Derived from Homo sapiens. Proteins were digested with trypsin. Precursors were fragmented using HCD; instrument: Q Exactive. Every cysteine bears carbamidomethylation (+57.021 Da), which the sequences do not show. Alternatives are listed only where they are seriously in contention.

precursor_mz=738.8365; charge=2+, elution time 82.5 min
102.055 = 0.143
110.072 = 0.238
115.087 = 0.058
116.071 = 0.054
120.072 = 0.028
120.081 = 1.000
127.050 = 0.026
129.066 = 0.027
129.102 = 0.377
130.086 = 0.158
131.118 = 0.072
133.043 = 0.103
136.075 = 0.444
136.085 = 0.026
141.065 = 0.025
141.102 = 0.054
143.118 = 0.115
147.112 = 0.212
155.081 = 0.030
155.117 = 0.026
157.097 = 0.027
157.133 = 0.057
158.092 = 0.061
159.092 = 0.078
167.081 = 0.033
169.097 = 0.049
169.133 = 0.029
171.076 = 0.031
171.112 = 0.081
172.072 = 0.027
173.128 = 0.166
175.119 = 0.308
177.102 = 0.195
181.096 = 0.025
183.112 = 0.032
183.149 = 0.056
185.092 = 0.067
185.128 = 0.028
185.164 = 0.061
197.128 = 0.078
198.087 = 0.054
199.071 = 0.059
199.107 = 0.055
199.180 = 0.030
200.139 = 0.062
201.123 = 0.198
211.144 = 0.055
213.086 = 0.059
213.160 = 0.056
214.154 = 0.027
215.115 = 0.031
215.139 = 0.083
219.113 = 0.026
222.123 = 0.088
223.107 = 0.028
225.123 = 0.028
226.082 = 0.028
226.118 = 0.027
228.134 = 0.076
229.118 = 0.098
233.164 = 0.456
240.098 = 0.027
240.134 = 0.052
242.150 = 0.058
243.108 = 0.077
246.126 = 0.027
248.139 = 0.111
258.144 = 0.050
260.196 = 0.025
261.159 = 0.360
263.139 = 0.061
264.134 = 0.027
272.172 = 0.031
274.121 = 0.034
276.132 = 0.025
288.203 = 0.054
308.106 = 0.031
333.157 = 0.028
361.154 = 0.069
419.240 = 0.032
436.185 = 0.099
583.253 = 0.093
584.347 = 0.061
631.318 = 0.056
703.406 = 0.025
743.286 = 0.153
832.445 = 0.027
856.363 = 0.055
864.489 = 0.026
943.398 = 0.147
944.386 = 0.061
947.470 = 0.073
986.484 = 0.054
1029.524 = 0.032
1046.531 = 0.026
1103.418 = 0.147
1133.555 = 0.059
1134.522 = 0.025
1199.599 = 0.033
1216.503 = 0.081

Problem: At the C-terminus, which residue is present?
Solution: The residue is lysine (K).

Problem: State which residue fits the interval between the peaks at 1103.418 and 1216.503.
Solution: The observed gap, 113.085, agrees with the residue mass of leucine or isoleucine (L/I), 113.084.

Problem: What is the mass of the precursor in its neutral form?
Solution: With 1.00728 as the proton mass, (m/z − 1.00728) × 2 = 1475.658 Da.

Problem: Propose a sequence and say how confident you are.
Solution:
  LFLCSICFCEK, 99%

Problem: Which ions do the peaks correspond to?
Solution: 102.055 [Imm-E] | 120.081 [Imm-F] | 129.102 [y1-18] | 130.086 [y1-17] | 133.043 [Imm-C(cam)] | 147.112 [y1] | 233.164 [a2] | 258.144 [y2-18] | 261.159 [b2] | 361.154 [internal-LCS] | 436.185 [y3] | 583.253 [y4] | 743.286 [y5] | 856.363 [y6] | 943.398 [y7] | 1103.418 [y8] | 1216.503 [y9]

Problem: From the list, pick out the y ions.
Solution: y1, y3, y4, y5, y6, y7, y8 and y9.

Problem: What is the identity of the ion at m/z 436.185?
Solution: m/z 436.185 is assigned as y3, that is, the last 3 residues (CEK), charge 1+.

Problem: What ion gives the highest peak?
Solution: The peak at m/z 120.081 comes from Imm-F, that is, the immonium ion of phenylalanine.